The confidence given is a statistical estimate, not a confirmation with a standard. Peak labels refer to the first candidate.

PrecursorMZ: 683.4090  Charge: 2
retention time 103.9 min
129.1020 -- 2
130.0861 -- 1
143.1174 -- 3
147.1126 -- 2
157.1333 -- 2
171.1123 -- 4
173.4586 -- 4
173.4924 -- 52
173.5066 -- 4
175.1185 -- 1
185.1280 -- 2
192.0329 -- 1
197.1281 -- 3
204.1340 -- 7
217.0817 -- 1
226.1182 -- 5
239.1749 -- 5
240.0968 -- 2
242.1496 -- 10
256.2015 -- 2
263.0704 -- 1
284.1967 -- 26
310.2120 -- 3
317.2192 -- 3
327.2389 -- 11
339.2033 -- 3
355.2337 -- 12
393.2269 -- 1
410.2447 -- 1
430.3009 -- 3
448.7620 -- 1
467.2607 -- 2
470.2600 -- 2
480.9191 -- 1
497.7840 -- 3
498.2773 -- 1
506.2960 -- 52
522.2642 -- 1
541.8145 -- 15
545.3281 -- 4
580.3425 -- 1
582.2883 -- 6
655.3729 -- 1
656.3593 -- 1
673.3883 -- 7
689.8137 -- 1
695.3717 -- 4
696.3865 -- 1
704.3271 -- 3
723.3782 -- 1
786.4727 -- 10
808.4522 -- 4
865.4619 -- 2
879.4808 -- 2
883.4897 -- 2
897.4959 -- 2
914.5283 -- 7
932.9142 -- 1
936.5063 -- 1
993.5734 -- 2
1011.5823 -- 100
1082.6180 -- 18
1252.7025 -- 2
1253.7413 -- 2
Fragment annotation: 129.1020 = y1-H2O, 130.0861 = y1-NH3, 143.1174 = a2, 147.1126 = y1, 157.1333 = internal-IA-CO, 171.1123 = b2, 185.1280 = internal-IA, 204.1340 = y2, 226.1182 = internal-PQ, 242.1496 = internal-QI, 256.2015 = a3, 284.1967 = b3, 317.2192 = y3, 327.2389 = a4, 339.2033 = internal-PQI, 355.2337 = b4, 430.3009 = y4, 448.7620 = y8-H2O++, 467.2607 = internal-PQIQ, 470.2600 = internal-IQDL, 497.7840 = y9-NH3++, 506.2960 = y9++, 541.8145 = y10++, 545.3281 = y5, 580.3425 = b6, 582.2883 = internal-PQIQD, 655.3729 = y6-H2O, 656.3593 = y6-NH3, 673.3883 = y6, 695.3717 = internal-PQIQDL, 786.4727 = y7, 897.4959 = y8-NH3, 914.5283 = y8, 936.5063 = b9, 993.5734 = y9-H2O, 1011.5823 = y9, 1082.6180 = y10
Putative IDs: {"LGIAPQIQDLLGK": 0.99}
Formula: C62H108N16O18 | Explained intensity: 76% | Bond coverage: 11 of 12 | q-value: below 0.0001 | Measured neutral mass: 1364.803 Da | Order not fixed by the main ion series: L1-G2

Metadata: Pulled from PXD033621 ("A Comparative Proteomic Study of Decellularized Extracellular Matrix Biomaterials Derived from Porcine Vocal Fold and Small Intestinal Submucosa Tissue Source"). The sample is from Sus scrofa. The study compares the proteomes of decellularized extracellular matrix (dECM) biomaterials from two porcine tissue sources. Native vocal fold tissue, vocal fold dECM, and a commercial small intestinal submucosa dECM were each analysed in six runs. Sample details: material: vocal fold; treatment: decellularized. Peptides were produced with trypsin as the protease. Tandem mass spectra were obtained on Orbitrap Fusion.